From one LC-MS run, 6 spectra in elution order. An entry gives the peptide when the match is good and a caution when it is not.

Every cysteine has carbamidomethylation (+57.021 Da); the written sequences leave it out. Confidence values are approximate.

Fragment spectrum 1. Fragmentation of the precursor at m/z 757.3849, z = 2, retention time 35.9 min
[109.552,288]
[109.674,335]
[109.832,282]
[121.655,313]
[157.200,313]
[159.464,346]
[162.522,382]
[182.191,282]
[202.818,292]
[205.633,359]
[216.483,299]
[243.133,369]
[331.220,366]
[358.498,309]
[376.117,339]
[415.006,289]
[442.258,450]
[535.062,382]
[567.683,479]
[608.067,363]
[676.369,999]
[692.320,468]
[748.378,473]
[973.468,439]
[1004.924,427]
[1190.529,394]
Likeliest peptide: ELANLPETEGERR
Match probability: 0.90
Also possible: -
Peak assignments:
[109.552,288] "?"
[109.674,335] "?"
[109.832,282] "?"
[121.655,313] "?"
[157.200,313] "?"
[159.464,346] "?"
[162.522,382] "?"
[182.191,282] "?"
[202.818,292] "?"
[205.633,359] "?"
[216.483,299] "?"
[243.133,369] "b2"
[331.220,366] "y2"
[358.498,309] "?"
[376.117,339] "?"
[415.006,289] "?"
[442.258,450] "y3-18"
[535.062,382] "?"
[567.683,479] "?"
[608.067,363] "?"
[676.369,999] "?"
[692.320,468] "?"
[748.378,473] "precursor-18^2"
[973.468,439] "y8"
[1004.924,427] "?"
[1190.529,394] "?"

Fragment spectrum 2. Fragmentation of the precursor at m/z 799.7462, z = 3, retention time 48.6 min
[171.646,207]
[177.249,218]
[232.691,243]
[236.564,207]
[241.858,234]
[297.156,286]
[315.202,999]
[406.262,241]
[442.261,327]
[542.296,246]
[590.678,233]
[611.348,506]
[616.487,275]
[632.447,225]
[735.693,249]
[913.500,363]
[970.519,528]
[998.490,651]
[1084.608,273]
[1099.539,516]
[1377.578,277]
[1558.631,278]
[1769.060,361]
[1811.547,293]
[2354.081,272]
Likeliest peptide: KPSEGVTLTGISQTGSDQPAQPAK
Match probability: 0.90
Also possible: -
Peak assignments:
[171.646,207] "?"
[177.249,218] "?"
[232.691,243] "?"
[236.564,207] "?"
[241.858,234] "?"
[297.156,286] "internal-QPA"
[315.202,999] "y3"
[406.262,241] "?"
[442.261,327] "?"
[542.296,246] "?"
[590.678,233] "?"
[611.348,506] "y6"
[616.487,275] "?"
[632.447,225] "?"
[735.693,249] "?"
[913.500,363] "b9"
[970.519,528] "b10"
[998.490,651] "y10"
[1084.608,273] "?"
[1099.539,516] "y11"
[1377.578,277] "?"
[1558.631,278] "?"
[1769.060,361] "?"
[1811.547,293] "?"
[2354.081,272] "?"

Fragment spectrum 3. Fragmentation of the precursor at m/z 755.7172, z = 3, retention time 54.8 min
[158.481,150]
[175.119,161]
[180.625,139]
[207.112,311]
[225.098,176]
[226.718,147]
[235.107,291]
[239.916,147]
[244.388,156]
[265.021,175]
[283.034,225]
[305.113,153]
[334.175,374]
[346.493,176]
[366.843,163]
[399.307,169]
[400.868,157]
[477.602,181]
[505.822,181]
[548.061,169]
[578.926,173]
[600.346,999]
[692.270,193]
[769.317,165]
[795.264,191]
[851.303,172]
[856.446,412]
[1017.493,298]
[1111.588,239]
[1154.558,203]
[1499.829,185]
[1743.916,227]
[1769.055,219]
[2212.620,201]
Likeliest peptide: SFVVSHLNNIHSSQDPQISR
Match probability: 0.90
Also possible: -
Peak assignments:
[158.481,150] "?"
[175.119,161] "y1"
[180.625,139] "?"
[207.112,311] "a2"
[225.098,176] "?"
[226.718,147] "?"
[235.107,291] "b2"
[239.916,147] "?"
[244.388,156] "?"
[265.021,175] "?"
[283.034,225] "?"
[305.113,153] "?"
[334.175,374] "b3"
[346.493,176] "?"
[366.843,163] "?"
[399.307,169] "?"
[400.868,157] "?"
[477.602,181] "?"
[505.822,181] "?"
[548.061,169] "?"
[578.926,173] "?"
[600.346,999] "y5"
[692.270,193] "?"
[769.317,165] "?"
[795.264,191] "?"
[851.303,172] "?"
[856.446,412] "?"
[1017.493,298] "y9"
[1111.588,239] "b10"
[1154.558,203] "y10"
[1499.829,185] "?"
[1743.916,227] "?"
[1769.055,219] "?"
[2212.620,201] "?"

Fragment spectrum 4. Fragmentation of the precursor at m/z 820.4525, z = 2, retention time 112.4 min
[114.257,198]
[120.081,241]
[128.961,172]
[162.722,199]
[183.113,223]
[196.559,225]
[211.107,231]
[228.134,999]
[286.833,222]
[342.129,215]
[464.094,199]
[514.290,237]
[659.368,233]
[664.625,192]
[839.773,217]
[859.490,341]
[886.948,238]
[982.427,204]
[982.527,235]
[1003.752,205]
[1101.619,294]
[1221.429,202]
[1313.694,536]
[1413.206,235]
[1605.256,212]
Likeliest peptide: INVPDEISLGQDVIK
Match probability: 0.90
Also possible: -
Peak assignments:
[114.257,198] "?"
[120.081,241] "?"
[128.961,172] "?"
[162.722,199] "?"
[183.113,223] "?"
[196.559,225] "?"
[211.107,231] "b2-17"
[228.134,999] "b2"
[286.833,222] "?"
[342.129,215] "internal-PDE"
[464.094,199] "?"
[514.290,237] "?"
[659.368,233] "y6"
[664.625,192] "?"
[839.773,217] "?"
[859.490,341] "y8"
[886.948,238] "?"
[982.427,204] "?"
[982.527,235] "?"
[1003.752,205] "?"
[1101.619,294] "y10"
[1221.429,202] "?"
[1313.694,536] "y12"
[1413.206,235] "?"
[1605.256,212] "?"

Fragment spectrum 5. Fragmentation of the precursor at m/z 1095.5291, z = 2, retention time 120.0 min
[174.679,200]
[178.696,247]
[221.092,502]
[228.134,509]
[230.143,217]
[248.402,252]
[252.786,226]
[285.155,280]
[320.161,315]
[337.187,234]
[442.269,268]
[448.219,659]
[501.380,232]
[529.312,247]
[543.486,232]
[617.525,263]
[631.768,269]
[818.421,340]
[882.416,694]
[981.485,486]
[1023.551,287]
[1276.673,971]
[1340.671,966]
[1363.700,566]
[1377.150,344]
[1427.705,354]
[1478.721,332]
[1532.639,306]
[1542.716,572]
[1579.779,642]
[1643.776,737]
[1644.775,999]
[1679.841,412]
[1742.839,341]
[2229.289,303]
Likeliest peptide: YGVQVTDSPYVVASM[+15.9949]GIMTR
Match probability: 0.55
Also possible: YGVQVTDSPYVVASMGIM[+15.9949]TR (confidence 0.35)
Peak assignments for the leading candidate:
[174.679,200] "?"
[178.696,247] "?"
[221.092,502] "b2"
[228.134,509] "?"
[230.143,217] "?"
[248.402,252] "?"
[252.786,226] "?"
[285.155,280] "internal-GVQ"
[320.161,315] "b3"
[337.187,234] "?"
[442.269,268] "?"
[448.219,659] "b4"
[501.380,232] "?"
[529.312,247] "?"
[543.486,232] "?"
[617.525,263] "?"
[631.768,269] "?"
[818.421,340] "y8-64"
[882.416,694] "y8"
[981.485,486] "y9"
[1023.551,287] "?"
[1276.673,971] "y12-64"
[1340.671,966] "y12"
[1363.700,566] "y13-64"
[1377.150,344] "?"
[1427.705,354] "y13"
[1478.721,332] "y14-64"
[1532.639,306] "?"
[1542.716,572] "y14"
[1579.779,642] "y15-64"
[1643.776,737] "y15"
[1644.775,999] "y15+i"
[1679.841,412] "?"
[1742.839,341] "y16"
[2229.289,303] "?"

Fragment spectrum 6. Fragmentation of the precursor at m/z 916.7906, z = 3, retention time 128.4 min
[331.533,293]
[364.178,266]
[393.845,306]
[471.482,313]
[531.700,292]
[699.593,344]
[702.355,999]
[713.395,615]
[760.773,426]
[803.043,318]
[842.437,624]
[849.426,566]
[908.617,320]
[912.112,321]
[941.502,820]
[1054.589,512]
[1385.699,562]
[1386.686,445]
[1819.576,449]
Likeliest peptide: SREVLQEVLDTDLSNEAFPFSSHK
Match probability: 0.90
Also possible: -
Peak assignments:
[331.533,293] "?"
[364.178,266] "?"
[393.845,306] "?"
[471.482,313] "?"
[531.700,292] "?"
[699.593,344] "?"
[702.355,999] "y6"
[713.395,615] "b6"
[760.773,426] "?"
[803.043,318] "?"
[842.437,624] "b7"
[849.426,566] "y7"
[908.617,320] "?"
[912.112,321] "?"
[941.502,820] "b8"
[1054.589,512] "b9"
[1385.699,562] "b12"
[1386.686,445] "?"
[1819.576,449] "?"

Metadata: Sample source (organism): Sparus aurata. Recorded for this sample: material: liver; trial: overcrowding; time: 54 days. The proteins were cleaved with trypsin. The data come from Q Exactive.